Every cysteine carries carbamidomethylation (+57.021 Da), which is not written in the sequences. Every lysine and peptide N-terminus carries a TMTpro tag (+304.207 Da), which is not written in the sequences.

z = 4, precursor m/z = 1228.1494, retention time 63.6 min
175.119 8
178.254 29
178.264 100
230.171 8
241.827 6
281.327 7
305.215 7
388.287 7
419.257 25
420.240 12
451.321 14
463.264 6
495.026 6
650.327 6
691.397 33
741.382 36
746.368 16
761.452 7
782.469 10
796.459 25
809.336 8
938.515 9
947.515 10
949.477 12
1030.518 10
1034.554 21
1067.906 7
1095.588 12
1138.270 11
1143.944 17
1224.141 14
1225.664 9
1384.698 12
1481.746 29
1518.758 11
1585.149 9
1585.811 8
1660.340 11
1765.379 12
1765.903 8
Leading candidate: DTELGEKPLPADASEQGRPSTAIQVTQPPASVLEQEQVER (60%)
Precursor neutral mass: 4908.568 Da
Fragment annotation: [(175.119, "y1"), (305.215, "cleaved tag"), (420.240, "b1"), (650.327, "b3"), (691.397, "b7^2"), (741.382, "y13^2"), (796.459, "b9^2"), (949.477, "b6"), (1030.518, "y8"), (1384.698, "y12"), (1481.746, "y13")]

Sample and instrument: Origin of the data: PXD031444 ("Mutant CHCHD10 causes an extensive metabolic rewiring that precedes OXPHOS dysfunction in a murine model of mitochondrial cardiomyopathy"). The sample comes from Mus musculus. Recorded for this sample: material: heart. The sample was digested using trypsin. Note that the data were acquired on Orbitrap Fusion Lumos with HCD fragmentation.